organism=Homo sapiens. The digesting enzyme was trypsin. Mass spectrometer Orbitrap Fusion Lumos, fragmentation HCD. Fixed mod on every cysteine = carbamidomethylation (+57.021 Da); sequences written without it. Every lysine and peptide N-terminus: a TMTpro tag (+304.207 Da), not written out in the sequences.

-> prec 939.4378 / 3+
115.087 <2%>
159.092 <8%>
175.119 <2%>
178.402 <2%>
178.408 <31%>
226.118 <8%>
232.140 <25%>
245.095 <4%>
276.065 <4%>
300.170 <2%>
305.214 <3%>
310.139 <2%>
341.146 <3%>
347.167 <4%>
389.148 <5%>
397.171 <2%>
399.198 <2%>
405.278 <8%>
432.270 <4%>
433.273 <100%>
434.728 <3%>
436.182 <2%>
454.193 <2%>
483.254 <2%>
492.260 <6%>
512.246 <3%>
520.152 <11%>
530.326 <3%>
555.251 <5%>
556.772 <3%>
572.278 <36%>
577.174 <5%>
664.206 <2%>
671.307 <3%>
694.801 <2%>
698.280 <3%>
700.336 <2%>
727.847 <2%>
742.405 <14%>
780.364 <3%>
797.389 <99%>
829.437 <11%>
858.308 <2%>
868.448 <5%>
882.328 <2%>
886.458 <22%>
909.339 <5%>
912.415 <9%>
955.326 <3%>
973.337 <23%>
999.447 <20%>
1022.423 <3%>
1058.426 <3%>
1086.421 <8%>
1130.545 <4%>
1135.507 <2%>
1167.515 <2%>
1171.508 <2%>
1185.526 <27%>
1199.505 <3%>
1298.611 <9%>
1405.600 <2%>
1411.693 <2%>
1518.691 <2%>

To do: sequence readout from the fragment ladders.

Precursor neutral mass is 2815.292 Da (m/z 939.4378, charge state 3+).

y series, C-terminal residue first, counted from water plus a proton (19.018):
y1 175.119: +156.101 = R
y2 232.140: +57.021 = G
y3 347.167: +115.027 = tentatively D
y5 572.278: +225.111 = a gap (could be P + Q, in either order)
y6 700.336: +128.058 = Q
y7 797.389: +97.053 = P
y8 912.415: +115.026 = D
y9 999.447: +87.032 = S
y10 1185.526: +186.079 = W
y11 1298.611: +113.085 = L/I
y12 1411.693: +113.082 = L/I
From the last y ion up to MH+: 1404.61 = an unread stretch

From a start of one proton (1.007), the b ions read from the N-terminal end:
b1 433.273: +432.266 = Q with the terminal +304.21
b2 530.326: +97.053 = P
b4 742.405: +212.079 = a gap (could be D + P, in either order)
b5 829.437: +87.032 = S
b6 886.458: +57.021 = G
b8 1130.545: +244.087 = a gap (could be D + E, or M(+15.99) + P, in either order)
b10 1405.600: +275.055 = a gap (could be C(+57.02) + D, in either order)
b11 1518.691: +113.091 = L/I

So far the sequence reads QP(212.079 Da)SG(244.087 Da)(275.055 Da)LLWSDPQ(225.111 Da)(115.027 Da)GR, with masses in place of the unread parts. Read L as L or I.

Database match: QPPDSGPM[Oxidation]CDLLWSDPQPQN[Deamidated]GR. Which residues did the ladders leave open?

- PD: calculated 212.080, observed 212.079
- PM[Oxidation]: calculated 244.088, observed 244.087
- C[Carbamidomethyl]D: calculated 275.058, observed 275.055
- PQ: calculated 225.111, observed 225.111
- N[Deamidated]: calculated 115.027, observed 115.027
The whole peptide comes to 2815.287 Da, against 2815.292 measured.

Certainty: almost certain
Matched peaks:
ion	m/z
Imm-W	159.092
y1	175.119
PQ internal	226.118
y2	232.140
PM[Oxidation] internal	245.095
CD internal	276.065
LW internal	300.170
whole tag	305.214
PPD internal	310.139
DPQ internal	341.146
y3	347.167
CDL internal	389.148
PPDS internal	397.171
y7(2+)	399.198
a1	405.278
b1	433.273
PPDSG internal	454.193
PM[Oxidation]CD internal	520.152
b2	530.326
y5-17	555.251
y5	572.278
y6	700.336
b4	742.405
y7-17	780.364
y7	797.389
b5	829.437
b6-18	868.448
b6	886.458
y8	912.415
y9	999.447
b8	1130.545
y10-18	1167.515
y10	1185.526
y11	1298.611
b10	1405.600
y12	1411.693
b11	1518.691